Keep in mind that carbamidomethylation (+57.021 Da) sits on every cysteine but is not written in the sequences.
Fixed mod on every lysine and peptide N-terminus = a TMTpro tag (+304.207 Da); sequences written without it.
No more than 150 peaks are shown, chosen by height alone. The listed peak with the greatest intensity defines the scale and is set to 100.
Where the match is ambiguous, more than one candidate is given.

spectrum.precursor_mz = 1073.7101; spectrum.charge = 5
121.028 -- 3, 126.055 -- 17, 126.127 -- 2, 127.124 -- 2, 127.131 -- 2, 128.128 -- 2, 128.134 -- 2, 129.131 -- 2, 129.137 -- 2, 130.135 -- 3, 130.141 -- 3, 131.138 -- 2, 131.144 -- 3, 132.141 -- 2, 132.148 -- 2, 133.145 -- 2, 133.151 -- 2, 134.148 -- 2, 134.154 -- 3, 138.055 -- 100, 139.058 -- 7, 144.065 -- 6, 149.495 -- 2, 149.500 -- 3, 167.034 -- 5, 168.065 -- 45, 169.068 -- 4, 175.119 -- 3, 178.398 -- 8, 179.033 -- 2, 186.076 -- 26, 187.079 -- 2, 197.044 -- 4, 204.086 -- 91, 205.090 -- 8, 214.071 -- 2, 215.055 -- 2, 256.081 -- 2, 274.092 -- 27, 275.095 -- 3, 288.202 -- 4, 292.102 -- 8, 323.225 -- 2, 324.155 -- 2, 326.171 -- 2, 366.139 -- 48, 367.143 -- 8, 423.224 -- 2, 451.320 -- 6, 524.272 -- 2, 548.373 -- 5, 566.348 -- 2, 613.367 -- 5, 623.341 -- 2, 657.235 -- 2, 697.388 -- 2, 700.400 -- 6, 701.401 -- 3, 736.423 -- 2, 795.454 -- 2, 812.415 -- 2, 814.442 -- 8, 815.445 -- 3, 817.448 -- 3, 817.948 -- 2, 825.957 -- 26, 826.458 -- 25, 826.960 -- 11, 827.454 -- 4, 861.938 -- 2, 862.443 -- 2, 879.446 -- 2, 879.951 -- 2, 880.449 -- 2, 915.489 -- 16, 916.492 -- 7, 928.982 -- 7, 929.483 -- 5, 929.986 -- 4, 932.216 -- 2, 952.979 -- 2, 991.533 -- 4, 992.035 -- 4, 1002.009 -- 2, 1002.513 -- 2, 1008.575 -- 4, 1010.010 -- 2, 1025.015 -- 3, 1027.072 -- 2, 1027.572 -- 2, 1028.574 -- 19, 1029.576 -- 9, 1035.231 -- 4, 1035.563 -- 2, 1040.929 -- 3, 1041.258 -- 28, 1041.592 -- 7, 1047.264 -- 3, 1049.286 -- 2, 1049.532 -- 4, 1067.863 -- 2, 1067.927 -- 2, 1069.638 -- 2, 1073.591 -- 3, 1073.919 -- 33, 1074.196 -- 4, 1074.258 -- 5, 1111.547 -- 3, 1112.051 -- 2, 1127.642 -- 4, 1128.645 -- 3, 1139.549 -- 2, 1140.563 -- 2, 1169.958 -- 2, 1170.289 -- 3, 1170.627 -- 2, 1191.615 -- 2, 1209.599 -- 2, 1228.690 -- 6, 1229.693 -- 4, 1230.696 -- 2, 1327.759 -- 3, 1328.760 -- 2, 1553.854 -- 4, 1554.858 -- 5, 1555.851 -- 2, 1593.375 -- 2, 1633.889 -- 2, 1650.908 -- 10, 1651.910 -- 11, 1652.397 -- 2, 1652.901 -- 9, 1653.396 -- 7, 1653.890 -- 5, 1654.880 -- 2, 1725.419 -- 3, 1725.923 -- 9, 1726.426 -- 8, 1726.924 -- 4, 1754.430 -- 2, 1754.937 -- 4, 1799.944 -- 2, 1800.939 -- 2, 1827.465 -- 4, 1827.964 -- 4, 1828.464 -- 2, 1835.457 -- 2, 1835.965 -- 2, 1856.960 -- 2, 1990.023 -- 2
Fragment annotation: no ion series assigned
Candidates, best first: unassigned
Measured neutral mass: 5363.514 Da

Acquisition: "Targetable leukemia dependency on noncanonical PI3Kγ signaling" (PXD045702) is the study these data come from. The sample was obtained from Homo sapiens. The sample: extract: phosphopeptide enrichment (Fe-NTA). Enzymatic digestion was performed using trypsin. MS/MS on Orbitrap Fusion Lumos, fragmentation by HCD.